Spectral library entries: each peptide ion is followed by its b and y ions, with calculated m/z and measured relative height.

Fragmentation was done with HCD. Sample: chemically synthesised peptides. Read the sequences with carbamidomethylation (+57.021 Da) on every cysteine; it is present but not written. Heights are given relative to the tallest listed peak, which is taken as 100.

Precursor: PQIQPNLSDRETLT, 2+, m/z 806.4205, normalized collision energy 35
120.07	0.8 <y1>
226.12	100.0 <b2>
233.15	0.8 <y2>
339.20	27.0 <b3>
467.26	7.6 <b4>
573.29	1.0 <y10 2+>
575.30	0.9 <b10 2+>
619.34	14.0 <y5>
678.36	0.4 <b6>
690.35	0.4 <b12 2+>
734.37	2.6 <y6>
821.40	6.2 <y7>
934.48	3.7 <y8>
1048.53	4.2 <y9>
1145.58	67.1 <y10>
1273.64	10.3 <y11>
1386.72	15.3 <y12>
1514.78	1.2 <y13>

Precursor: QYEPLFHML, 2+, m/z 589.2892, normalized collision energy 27
132.10	29.4 <y1>
379.21	72.1 <y6 2+>
400.20	30.2 <y3>
421.17	15.2 <b3>
547.27	24.3 <y4>
660.35	21.3 <y5>
757.41	100.0 <y6>
886.45	21.1 <y7>

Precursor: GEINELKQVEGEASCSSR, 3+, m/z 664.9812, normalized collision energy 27
175.12	12.7 <y1>
187.07	43.3 <b2>
255.11	3.3 <y4 2+>
262.15	5.4 <y2>
298.63	6.9 <y5 2+>
300.16	10.6 <b3>
334.15	10.7 <y6 2+>
349.18	16.7 <y3>
414.20	3.3 <b4>
427.18	4.6 <y8 2+>
456.74	10.4 <b8 2+>
506.28	7.5 <b9 2+>
509.21	27.2 <y4>
543.24	13.3 <b5>
570.80	4.0 <b10 2+>
596.25	78.3 <y5>
599.31	10.3 <b11 2+>
656.33	30.5 <b6>
663.83	7.3 <b12 2+>
667.28	71.8 <y6>
669.31	24.0 <y12 2+>
725.85	32.9 <y13 2+>
784.42	7.0 <b7>
790.37	13.1 <y14 2+>
796.33	13.5 <y7>
847.39	50.3 <y15 2+>
853.35	100.0 <y8>
903.94	17.8 <y16 2+>
912.48	32.0 <b8>
982.39	46.7 <y9>
1011.55	19.5 <b9>
1081.46	9.7 <y10>
1140.59	7.3 <b10>
1209.52	7.9 <y11>

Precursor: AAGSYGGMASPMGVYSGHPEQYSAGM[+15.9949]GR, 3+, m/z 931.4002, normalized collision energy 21
143.08	3.9 <b2>
200.10	2.2 <b3>
287.14	13.6 <b4>
436.20	1.6 <y4>
450.20	15.8 <b5>
507.22	6.5 <b6>
556.25	3.3 <y10 2+>
564.24	5.9 <b7>
594.27	1.9 <y6>
624.77	1.7 <y11 2+>
653.29	3.3 <y12 2+>
695.28	15.1 <b8>
696.80	5.6 <y13 2+>
766.32	17.8 <b9>
778.33	15.5 <y14 2+>
827.87	2.3 <y15 2+>
841.36	4.5 <b18 2+>
853.35	13.9 <b10>
856.38	8.4 <y16 2+>
921.90	2.3 <y17 2+>
970.42	100.0 <y18 2+>
1013.94	83.4 <y19 2+>
1014.43	85.8 <y9>
1049.46	79.1 <y20 2+>
1111.48	15.2 <y10>
1114.98	21.1 <y21 2+>
1143.48	35.8 <b23 2+>
1143.49	35.8 <y22 2+>
1172.00	90.5 <y23 2+>
1237.53	2.6 <b14>
1253.53	22.9 <y24 2+>
1325.56	2.3 <y26 2+>
1392.60	1.5 <y13>
1555.66	1.5 <y14>

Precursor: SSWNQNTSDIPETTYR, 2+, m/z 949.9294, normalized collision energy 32
175.07	2.1 <b2>
175.12	7.3 <y1>
338.18	4.9 <y2>
361.15	2.2 <b3>
439.23	5.1 <y3>
475.19	5.3 <b4>
540.28	9.7 <y4>
603.25	5.0 <b5>
669.32	3.0 <y5>
766.37	100.0 <y6>
818.34	1.6 <b7>
879.46	27.8 <y7>
994.48	10.1 <y8>
1081.52	23.4 <y9>
1182.56	20.2 <y10>
1296.61	24.6 <y11>
1424.67	9.0 <y12>
1538.71	4.3 <y13>

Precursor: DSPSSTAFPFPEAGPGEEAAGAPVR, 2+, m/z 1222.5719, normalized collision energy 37
175.12	14.7 <y1>
203.07	5.0 <b2>
274.19	1.1 <y2>
300.12	4.0 <b3>
371.24	30.7 <y3>
387.15	13.3 <b4>
442.28	7.4 <y4>
499.30	17.9 <y5>
555.78	1.1 <y12 2+>
570.34	13.9 <y6>
575.23	3.0 <b6>
641.37	31.7 <y7>
646.27	10.8 <b7>
704.35	16.1 <y15 2+>
770.42	21.3 <y8>
777.88	4.3 <y16 2+>
793.34	6.1 <b8>
826.41	1.2 <y17 2+>
890.39	1.4 <b9>
899.46	3.9 <y9>
899.94	1.5 <y18 2+>
956.48	5.9 <y10>
1037.46	4.6 <b10>
1053.53	29.8 <y11>
1110.55	41.9 <y12>
1181.59	41.2 <y13>
1263.55	0.8 <b12>
1310.63	8.0 <y14>
1407.69	73.4 <y15>
1554.75	10.6 <y16>
1651.81	100.0 <y17>
1798.88	9.3 <y18>
1869.91	3.1 <y19>

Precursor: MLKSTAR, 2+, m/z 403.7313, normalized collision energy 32
175.12	20.3 <y1>
245.13	5.3 <b2>
246.16	2.0 <y2>
281.67	15.7 <y5 2+>
338.21	7.8 <y6 2+>
347.20	10.3 <y3>
434.24	89.5 <y4>
460.26	0.8 <b4>
561.31	1.7 <b5>
562.33	100.0 <y5>
675.41	31.3 <y6>